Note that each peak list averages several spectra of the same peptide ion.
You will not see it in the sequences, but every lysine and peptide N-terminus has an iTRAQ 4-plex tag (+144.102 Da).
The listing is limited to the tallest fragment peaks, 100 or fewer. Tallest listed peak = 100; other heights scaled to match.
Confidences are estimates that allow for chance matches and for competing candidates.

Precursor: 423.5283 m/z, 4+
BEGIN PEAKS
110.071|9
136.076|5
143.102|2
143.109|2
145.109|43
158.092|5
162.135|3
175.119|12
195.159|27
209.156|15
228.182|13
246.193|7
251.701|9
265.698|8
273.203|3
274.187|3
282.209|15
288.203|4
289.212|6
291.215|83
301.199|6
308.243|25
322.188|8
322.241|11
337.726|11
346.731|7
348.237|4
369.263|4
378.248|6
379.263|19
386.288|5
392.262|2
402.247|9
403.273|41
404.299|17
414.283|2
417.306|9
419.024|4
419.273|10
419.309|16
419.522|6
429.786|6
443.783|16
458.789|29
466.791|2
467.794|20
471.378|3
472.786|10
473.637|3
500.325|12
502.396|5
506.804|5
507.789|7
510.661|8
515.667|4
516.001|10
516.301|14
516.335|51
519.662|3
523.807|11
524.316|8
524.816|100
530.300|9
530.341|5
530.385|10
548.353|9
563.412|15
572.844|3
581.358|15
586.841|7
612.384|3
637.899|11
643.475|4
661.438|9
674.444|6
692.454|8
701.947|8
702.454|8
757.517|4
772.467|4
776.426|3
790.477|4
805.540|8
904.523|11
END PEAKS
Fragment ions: 145.109: tag ion, 209.156: b1^2, 265.698: b2^2, 273.203: y1-H2O, 274.187: y1-NH3, 282.209: y2^2, 291.215: y1, 322.241: b3^2, 337.726: y3-H2O^2, 346.731: y3^2, 379.263: b4^2, 402.247: int(EK), 403.273: y4^2, 417.306: b1, 419.024: parent-H2O^4, 419.273: parent-NH3^4, 419.522: parent-NH3^4 isotope, 443.783: b5^2, 458.789: y5-H2O^2, 467.794: y5^2, 500.325: b6^2, 502.396: a2, 516.301: y6-NH3^2, 524.816: y6^2, 530.385: b2, 563.412: y2, 572.844: y7-NH3^2, 581.358: y7^2, 637.899: y8^2, 643.475: b3, 674.444: y3-H2O, 692.454: y3, 757.517: b4, 805.540: y4
Possible sequences:
1) KLINELEKK	high
Mods: only the fixed ones; Monoisotopic mass: 1690.0840 Da; Cleavages seen: 8 of 8

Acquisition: Organism: Plasmodium falciparum. How were the ions fragmented? By HCD.